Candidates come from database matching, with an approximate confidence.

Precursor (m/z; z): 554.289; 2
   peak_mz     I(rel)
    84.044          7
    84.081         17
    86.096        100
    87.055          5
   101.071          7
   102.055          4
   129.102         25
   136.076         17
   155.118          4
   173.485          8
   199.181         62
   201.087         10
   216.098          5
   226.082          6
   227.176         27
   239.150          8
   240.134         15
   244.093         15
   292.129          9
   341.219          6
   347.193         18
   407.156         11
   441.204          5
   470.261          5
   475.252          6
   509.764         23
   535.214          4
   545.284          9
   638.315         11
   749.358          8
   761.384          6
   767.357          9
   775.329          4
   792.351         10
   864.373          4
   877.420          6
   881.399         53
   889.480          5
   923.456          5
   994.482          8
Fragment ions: 347.193: y3+, 475.252: y4+, 638.315: y5+, 767.357: y6+, 881.399: y7+, 441.204: y7++, 994.482: y8+, 227.176: b2+, 341.219: b3+, 470.261: b4+, 761.384: b6+, 889.480: b7+, 509.764: b8++, 201.087: y2-H2O+, 864.373: y7-NH3+, 199.181: a2+, 545.284: p-H2O++, 216.098: int. NE-CO, 226.082: int. NE-H2O, 244.093: int. NE, 292.129: int. YQ, 407.156: int. NEY, 535.214: int. NEYQ, 84.044: imm. E-H2O, 84.081: imm. K-NH3, 86.096: imm. L/I, 87.055: imm. N, 101.071: imm. Q, 102.055: imm. E, 136.076: imm. Y
Ranking:
* LLNEYQKEA (confidence 0.99)
PTMs: none
Elemental formula: C49H78N12O17
Theoretical neutral mass: 1106.5608 Da
Intensity explained: 84%
Bond coverage: 8 of 8
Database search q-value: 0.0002
Protein: Protein broad-minded (TBC1D32, Q96NH3)
Location: 294-302
Organism: Homo sapiens

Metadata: Sample species: Homo sapiens. No digest: the peptides were measured without adding a protease. Data were collected with HCD fragmentation on Orbitrap Fusion.